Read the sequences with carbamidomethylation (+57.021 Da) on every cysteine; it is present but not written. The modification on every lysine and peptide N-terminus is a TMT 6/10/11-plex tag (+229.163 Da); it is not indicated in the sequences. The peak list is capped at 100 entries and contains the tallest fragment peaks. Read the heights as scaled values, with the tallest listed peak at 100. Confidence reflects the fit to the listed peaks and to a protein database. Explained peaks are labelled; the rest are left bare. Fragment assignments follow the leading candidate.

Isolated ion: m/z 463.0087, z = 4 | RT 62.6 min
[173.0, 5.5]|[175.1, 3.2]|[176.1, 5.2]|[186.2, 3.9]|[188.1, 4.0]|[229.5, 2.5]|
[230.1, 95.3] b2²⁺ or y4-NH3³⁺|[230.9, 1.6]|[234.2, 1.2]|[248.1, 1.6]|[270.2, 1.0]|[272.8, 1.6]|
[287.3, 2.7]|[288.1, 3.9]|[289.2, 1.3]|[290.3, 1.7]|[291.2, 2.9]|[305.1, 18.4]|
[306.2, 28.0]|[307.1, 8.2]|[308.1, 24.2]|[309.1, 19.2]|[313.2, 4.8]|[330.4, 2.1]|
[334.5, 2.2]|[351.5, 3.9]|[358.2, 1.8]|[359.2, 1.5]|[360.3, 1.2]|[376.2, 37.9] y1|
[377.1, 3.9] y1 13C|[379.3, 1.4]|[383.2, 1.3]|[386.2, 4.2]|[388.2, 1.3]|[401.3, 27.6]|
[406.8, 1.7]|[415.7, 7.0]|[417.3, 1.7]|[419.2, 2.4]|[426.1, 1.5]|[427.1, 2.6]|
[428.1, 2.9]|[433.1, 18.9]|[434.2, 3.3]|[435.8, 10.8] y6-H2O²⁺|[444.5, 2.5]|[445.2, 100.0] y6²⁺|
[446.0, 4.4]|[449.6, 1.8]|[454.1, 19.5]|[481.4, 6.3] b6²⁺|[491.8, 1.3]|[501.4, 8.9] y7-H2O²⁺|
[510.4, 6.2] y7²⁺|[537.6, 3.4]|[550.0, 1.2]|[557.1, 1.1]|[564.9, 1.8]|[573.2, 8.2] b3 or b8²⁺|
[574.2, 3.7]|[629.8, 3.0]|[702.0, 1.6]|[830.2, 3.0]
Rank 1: EVDEQMLAIQSK
Probability correct: 99%
Other possibilities: none found
Modified residues: only the fixed ones; Theoretical neutral mass: 1848.0068 Da; Error: -0.6 ppm; Share of listed intensity explained: 49%; Backbone bonds with an ion: 3 of 11; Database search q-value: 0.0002; Organism: Mus musculus

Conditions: In terms of species, the sample is from Mus musculus. Enzyme used for proteolysis: trypsin. Fragmentation used: CID. Fragment tolerance: 0.5 m/z.